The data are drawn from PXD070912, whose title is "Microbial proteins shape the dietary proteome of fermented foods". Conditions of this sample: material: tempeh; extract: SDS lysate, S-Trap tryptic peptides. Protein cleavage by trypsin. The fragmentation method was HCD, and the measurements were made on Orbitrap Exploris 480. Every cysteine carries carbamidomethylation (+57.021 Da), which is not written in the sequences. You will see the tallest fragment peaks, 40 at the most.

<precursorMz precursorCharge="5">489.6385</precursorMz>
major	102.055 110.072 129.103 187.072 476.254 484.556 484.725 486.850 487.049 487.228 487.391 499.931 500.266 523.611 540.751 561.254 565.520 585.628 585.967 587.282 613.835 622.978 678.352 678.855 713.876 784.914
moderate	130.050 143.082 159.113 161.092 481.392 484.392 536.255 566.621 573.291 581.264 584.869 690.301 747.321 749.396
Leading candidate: KDSTEEGEAAAEETKKSNHVQR
Conf.: 90%
Runners-up: none
Order not fixed by the main ion series: K1-E5, E13-R22
Peak identities: Imm-E = 102.055, Imm-H = 110.072, y12^3+ = 476.254, y13^3+ = 499.931, y13^3+ M+1 = 500.266, y14^3+ = 523.611, b5 = 561.254, y15^3+ = 566.621, y16^3+ = 585.628, y16^3+ M+1 = 585.967, y10^2+ = 613.835, y11^2+ = 678.352, y11^2+ M+1 = 678.855, b6 = 690.301, y12^2+ = 713.876, b7 = 747.321, y13^2+ = 749.396, y14^2+ = 784.914